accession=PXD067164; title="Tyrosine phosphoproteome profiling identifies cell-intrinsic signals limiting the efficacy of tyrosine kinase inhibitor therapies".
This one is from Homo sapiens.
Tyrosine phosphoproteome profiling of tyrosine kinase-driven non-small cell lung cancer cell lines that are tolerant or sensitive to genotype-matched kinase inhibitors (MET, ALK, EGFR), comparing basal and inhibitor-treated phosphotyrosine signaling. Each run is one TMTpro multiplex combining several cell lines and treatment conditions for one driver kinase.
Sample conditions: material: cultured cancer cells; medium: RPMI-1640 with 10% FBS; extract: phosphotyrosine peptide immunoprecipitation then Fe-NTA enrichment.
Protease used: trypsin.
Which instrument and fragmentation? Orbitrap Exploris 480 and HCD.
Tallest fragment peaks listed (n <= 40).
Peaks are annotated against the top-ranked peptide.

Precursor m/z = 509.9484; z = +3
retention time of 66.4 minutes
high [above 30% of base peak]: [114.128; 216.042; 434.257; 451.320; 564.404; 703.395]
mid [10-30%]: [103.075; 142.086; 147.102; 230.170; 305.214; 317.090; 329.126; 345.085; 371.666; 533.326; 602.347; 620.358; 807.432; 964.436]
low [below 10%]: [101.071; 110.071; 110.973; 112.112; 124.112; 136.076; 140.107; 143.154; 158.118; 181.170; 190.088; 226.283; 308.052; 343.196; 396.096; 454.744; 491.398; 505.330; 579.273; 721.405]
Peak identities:
y1: 451.32
y2: 564.40
y3: 807.43
y4^2: 454.74
b1: 434.26
b2: 533.33
b3: 620.36
b4: 721.41
b5: 964.44
b3-18: 602.35
b4-18: 703.40
a2: 505.33
TY[+79.9663]-28 internal: 317.09
TY[+79.9663] internal: 345.09
Y immonium: 136.08
Y(ph) immonium: 216.04
intact tag: 305.21
Match: [+304.2071]-EVSTY[+79.9663]IK[+304.2071] [very strong]
Modifications: a TMTpro tag on the N-terminus, phosphorylation on Y5 and a TMTpro tag on K7; Elemental formula: C54[13C]14H113N10[15N]4O22P; Precursor mass error: -0.6 ppm; Bond coverage: 6 of 6; Order taken from the database: none